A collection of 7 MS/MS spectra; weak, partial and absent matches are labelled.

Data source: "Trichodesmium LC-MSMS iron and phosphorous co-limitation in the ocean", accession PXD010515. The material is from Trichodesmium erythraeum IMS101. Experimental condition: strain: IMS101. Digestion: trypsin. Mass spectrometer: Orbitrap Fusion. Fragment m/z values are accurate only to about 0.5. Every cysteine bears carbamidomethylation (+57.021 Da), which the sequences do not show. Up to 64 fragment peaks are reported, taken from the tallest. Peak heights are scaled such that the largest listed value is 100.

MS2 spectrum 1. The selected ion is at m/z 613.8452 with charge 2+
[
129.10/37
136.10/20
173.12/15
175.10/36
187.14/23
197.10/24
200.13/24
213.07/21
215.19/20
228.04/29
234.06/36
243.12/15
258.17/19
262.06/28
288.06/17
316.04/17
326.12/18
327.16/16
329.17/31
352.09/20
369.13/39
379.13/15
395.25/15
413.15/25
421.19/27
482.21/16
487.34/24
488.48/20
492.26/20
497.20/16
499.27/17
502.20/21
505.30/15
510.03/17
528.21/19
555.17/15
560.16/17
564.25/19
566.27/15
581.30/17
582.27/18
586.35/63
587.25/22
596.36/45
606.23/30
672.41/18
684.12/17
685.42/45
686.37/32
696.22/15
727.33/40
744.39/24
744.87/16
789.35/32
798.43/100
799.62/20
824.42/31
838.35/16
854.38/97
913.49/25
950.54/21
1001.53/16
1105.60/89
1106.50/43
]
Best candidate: VTIKVEGHTSR (tentative, 45%)
Peak labels:
[
129.10/37 unassigned
136.10/20 unassigned
173.12/15 a2
175.10/36 y1
187.14/23 unassigned
197.10/24 unassigned
200.13/24 unassigned
213.07/21 unassigned
215.19/20 unassigned
228.04/29 unassigned
234.06/36 unassigned
243.12/15 unassigned
258.17/19 unassigned
262.06/28 y2
288.06/17 unassigned
316.04/17 unassigned
326.12/18 unassigned
327.16/16 unassigned
329.17/31 unassigned
352.09/20 unassigned
369.13/39 unassigned
379.13/15 unassigned
395.25/15 unassigned
413.15/25 unassigned
421.19/27 unassigned
482.21/16 y4-18
487.34/24 unassigned
488.48/20 unassigned
492.26/20 unassigned
497.20/16 unassigned
499.27/17 unassigned
502.20/21 unassigned
505.30/15 unassigned
510.03/17 unassigned
528.21/19 unassigned
555.17/15 unassigned
560.16/17 unassigned
564.25/19 y10(2+)
566.27/15 unassigned
581.30/17 unassigned
582.27/18 unassigned
586.35/63 unassigned
587.25/22 unassigned
596.36/45 unassigned
606.23/30 unassigned
672.41/18 unassigned
684.12/17 unassigned
685.42/45 unassigned
686.37/32 unassigned
696.22/15 unassigned
727.33/40 b7
744.39/24 unassigned
744.87/16 unassigned
789.35/32 unassigned
798.43/100 unassigned
799.62/20 unassigned
824.42/31 unassigned
838.35/16 unassigned
854.38/97 unassigned
913.49/25 y8
950.54/21 unassigned
1001.53/16 unassigned
1105.60/89 unassigned
1106.50/43 unassigned
]

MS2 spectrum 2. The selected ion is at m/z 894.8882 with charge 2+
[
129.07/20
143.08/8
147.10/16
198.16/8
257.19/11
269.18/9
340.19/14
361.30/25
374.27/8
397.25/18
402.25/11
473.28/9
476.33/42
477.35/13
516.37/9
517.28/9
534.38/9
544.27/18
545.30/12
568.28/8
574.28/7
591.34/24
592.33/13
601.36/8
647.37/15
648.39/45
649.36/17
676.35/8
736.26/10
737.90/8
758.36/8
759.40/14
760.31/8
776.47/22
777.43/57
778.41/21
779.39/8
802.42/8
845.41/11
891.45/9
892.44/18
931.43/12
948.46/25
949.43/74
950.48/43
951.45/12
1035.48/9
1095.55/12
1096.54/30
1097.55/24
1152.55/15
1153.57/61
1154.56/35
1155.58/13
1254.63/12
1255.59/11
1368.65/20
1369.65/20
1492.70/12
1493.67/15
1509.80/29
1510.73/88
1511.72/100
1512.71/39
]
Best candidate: unassigned

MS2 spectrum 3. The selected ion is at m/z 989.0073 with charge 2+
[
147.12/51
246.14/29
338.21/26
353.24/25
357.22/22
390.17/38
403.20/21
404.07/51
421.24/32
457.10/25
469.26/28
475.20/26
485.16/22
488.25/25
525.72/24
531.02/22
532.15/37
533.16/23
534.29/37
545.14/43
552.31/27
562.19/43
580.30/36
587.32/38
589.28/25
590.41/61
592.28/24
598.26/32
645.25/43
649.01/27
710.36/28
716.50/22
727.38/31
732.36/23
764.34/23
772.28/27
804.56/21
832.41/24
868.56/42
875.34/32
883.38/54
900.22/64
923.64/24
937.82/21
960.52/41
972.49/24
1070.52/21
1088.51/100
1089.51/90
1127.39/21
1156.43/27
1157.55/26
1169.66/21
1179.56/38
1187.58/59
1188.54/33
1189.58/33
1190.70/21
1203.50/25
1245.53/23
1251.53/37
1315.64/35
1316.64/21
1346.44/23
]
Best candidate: QYEQLQVQQLESLSQR (confident, 99%)
Formula: C84H137N25O30 | Theoretical neutral mass: 1975.9963 Da | Intensity explained: 33% | Backbone bonds with an ion: 8 of 15
Peak labels:
[
147.12/51 unassigned
246.14/29 unassigned
338.21/26 unassigned
353.24/25 unassigned
357.22/22 unassigned
390.17/38 y3
403.20/21 b3-18
404.07/51 b3-17
421.24/32 b3
457.10/25 unassigned
469.26/28 unassigned
475.20/26 unassigned
485.16/22 y4-18
488.25/25 unassigned
525.72/24 unassigned
531.02/22 unassigned
532.15/37 b4-17
533.16/23 unassigned
534.29/37 unassigned
545.14/43 unassigned
552.31/27 unassigned
562.19/43 unassigned
580.30/36 unassigned
587.32/38 unassigned
589.28/25 unassigned
590.41/61 y5
592.28/24 unassigned
598.26/32 unassigned
645.25/43 b5-17
649.01/27 unassigned
710.36/28 unassigned
716.50/22 unassigned
727.38/31 unassigned
732.36/23 unassigned
764.34/23 unassigned
772.28/27 b6-18
804.56/21 unassigned
832.41/24 y7
868.56/42 unassigned
875.34/32 unassigned
883.38/54 unassigned
900.22/64 unassigned
923.64/24 unassigned
937.82/21 unassigned
960.52/41 y8
972.49/24 unassigned
1070.52/21 y9-18
1088.51/100 y9
1089.51/90 unassigned
1127.39/21 unassigned
1156.43/27 unassigned
1157.55/26 unassigned
1169.66/21 y10-18
1179.56/38 unassigned
1187.58/59 y10
1188.54/33 y10+i
1189.58/33 unassigned
1190.70/21 unassigned
1203.50/25 unassigned
1245.53/23 unassigned
1251.53/37 unassigned
1315.64/35 y11
1316.64/21 y11+i
1346.44/23 unassigned
]

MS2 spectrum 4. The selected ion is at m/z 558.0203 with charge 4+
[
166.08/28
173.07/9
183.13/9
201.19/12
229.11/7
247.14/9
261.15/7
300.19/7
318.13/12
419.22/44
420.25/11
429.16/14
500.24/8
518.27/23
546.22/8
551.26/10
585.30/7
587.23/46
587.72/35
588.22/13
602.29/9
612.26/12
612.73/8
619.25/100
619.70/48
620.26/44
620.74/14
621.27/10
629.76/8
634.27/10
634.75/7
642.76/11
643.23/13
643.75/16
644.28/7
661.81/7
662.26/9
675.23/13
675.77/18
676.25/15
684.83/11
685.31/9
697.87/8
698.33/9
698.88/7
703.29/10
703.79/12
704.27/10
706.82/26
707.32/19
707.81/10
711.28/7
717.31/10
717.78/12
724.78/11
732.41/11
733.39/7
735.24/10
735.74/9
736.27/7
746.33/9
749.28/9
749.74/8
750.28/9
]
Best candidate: no reliable match

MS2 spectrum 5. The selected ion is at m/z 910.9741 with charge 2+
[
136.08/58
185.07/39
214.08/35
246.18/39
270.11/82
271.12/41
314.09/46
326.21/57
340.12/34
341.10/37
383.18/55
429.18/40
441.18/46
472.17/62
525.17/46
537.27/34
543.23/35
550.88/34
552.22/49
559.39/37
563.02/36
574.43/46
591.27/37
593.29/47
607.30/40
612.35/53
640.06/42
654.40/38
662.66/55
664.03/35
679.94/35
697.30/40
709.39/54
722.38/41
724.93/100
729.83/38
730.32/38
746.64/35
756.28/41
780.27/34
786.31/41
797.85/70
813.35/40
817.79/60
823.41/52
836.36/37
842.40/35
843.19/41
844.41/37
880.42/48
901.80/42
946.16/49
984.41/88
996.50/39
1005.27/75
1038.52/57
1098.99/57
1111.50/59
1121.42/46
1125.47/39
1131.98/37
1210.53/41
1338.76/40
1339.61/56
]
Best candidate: unidentified

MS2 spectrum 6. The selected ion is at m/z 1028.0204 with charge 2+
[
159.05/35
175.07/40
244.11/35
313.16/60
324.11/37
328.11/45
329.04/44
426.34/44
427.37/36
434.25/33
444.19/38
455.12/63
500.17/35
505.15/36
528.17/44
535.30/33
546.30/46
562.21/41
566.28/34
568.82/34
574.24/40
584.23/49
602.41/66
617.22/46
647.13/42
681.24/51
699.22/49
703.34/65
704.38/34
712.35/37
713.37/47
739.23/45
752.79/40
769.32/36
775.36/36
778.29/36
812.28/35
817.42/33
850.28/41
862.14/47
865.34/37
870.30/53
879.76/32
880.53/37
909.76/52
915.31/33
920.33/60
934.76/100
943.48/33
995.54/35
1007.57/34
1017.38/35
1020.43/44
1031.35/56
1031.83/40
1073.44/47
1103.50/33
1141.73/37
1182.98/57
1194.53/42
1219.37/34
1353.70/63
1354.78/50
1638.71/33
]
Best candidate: no peptide assigned

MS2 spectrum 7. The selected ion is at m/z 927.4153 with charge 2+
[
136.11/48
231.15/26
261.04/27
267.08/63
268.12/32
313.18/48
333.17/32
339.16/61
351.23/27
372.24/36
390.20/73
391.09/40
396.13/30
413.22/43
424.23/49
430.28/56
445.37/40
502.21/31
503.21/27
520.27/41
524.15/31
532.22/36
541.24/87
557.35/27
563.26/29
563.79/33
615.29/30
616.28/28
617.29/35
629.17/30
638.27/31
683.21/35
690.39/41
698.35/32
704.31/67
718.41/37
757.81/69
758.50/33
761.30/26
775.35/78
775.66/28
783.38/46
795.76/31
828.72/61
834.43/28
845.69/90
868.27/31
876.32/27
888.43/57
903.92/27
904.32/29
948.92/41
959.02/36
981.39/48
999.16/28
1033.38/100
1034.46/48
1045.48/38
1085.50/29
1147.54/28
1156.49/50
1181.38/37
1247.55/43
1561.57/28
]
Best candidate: unknown